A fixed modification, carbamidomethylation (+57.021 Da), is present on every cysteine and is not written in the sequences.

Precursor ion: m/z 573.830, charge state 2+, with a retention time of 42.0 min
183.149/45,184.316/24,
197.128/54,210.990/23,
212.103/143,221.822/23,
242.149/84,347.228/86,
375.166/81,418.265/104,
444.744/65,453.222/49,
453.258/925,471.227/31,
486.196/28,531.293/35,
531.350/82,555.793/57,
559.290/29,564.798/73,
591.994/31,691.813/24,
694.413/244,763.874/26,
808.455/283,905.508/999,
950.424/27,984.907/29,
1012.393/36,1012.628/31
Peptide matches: {"AGLPNYLASLK": "99%"}
PTMs: none | Monoisotopic mass: 1145.6445 Da | Bond coverage: 6 of 10 | Neutral mass: 1145.645 Da | Residues the ladder does not order: A1-L3, S9-K11
Peaks accounted for:
183.149/45 (unknown),184.316/24 (unknown),
197.128/54 (unknown),210.990/23 (unknown),
212.103/143 (int(PN)),221.822/23 (unknown),
242.149/84 (b3+),347.228/86 (y3+),
375.166/81 (int(PNY)),418.265/104 (y4+),
444.744/65 (y8-NH3++),453.222/49 (unknown),
453.258/925 (y8++),471.227/31 (unknown),
486.196/28 (unknown),531.293/35 (unknown),
531.350/82 (y5+),555.793/57 (unknown),
559.290/29 (int(PNYLA)),564.798/73 (unknown),
591.994/31 (unknown),691.813/24 (unknown),
694.413/244 (y6+),763.874/26 (unknown),
808.455/283 (y7+),905.508/999 (y8+),
950.424/27 (unknown),984.907/29 (unknown),
1012.393/36 (unknown),1012.628/31 (unknown)

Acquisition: The sample under study is from Thermochaetoides thermophila. Proteins were proteolysed with trypsin. MS2 spectra: HCD, acquired on Orbitrap Fusion Lumos.